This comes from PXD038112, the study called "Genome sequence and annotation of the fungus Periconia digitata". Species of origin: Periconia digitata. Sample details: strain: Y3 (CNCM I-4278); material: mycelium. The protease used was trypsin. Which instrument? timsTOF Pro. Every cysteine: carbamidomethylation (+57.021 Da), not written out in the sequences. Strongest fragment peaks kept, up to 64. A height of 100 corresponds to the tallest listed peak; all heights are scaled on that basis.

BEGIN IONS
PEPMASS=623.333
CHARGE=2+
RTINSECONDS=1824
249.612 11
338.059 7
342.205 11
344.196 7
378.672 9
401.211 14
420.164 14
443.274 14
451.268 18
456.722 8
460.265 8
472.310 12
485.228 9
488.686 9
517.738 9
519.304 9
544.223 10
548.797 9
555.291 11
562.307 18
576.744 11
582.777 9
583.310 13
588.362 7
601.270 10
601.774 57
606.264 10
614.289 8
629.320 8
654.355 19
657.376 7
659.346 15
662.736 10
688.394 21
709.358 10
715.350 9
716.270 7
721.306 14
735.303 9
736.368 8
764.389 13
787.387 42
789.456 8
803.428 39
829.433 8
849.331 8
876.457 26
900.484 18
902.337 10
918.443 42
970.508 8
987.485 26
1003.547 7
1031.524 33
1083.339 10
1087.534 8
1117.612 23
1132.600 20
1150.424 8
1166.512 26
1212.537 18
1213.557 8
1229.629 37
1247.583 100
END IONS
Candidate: ITLDDTDAIIR (confidence 99%)
Chemical formula: C53H92N14O20
Theoretical neutral mass: 1244.6612 Da
Explained intensity: 15%
Cleavages seen: 5 of 10
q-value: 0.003
Protein's organism: Periconia digitata
Neutral mass: 1244.651 Da
Assignments:
y6: 688.39
y7: 803.43
y8: 918.44
y9: 1031.52
y10: 1132.60